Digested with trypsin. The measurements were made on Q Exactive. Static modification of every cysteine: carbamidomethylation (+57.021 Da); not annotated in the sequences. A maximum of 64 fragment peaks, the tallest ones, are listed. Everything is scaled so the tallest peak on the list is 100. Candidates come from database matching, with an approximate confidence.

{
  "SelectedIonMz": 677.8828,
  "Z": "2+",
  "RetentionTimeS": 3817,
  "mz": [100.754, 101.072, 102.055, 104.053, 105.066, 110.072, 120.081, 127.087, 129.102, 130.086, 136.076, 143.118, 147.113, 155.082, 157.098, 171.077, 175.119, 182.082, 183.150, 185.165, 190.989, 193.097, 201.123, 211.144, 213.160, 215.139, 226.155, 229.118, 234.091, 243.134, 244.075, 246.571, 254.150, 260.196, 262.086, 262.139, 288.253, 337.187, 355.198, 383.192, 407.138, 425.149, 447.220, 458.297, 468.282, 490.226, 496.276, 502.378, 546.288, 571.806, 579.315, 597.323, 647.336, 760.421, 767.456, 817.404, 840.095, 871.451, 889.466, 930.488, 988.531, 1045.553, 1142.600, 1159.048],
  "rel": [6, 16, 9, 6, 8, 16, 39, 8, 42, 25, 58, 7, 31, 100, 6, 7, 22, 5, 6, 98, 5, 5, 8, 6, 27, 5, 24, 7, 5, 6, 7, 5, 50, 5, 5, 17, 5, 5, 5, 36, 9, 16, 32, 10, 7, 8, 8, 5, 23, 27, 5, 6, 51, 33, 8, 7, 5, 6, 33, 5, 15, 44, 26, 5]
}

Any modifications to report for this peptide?
The answer is no.

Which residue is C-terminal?
Lysine, written K.

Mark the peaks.
101.072 = Imm-Q, 102.055 = Imm-E, 127.087 = int(PG-28), 129.102 = y1-18, 130.086 = y1-17, 147.113 = y1, 155.082 = int(PG), 157.098 = int(GV), 183.150 = int(IP-28), 185.165 = a2, 201.123 = int(TV), 211.144 = int(IP), 213.160 = b2, 215.139 = int(IT), 229.118 = int(VE), 243.134 = int(EI), 254.150 = int(PGV), 262.139 = y2, 383.192 = int(PGVE), 447.220 = y4, 496.276 = int(PGVEI), 546.288 = y5, 571.806 = y11^2, 597.323 = int(PGVEIT), 647.336 = y6, 760.421 = y7, 871.451 = y8-18, 889.466 = y8, 988.531 = y9, 1045.553 = y10, 1142.600 = y11

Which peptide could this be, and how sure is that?
VIPGVEITVGQDK
Assignment confidence: near certain
Could also be: none close

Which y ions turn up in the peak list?
y1, y2, y4, y5, y6, y7, y8, y9, y10 and y11.

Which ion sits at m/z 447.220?
m/z 447.220: y4, the last 4 residues (GQDK), charge 1+.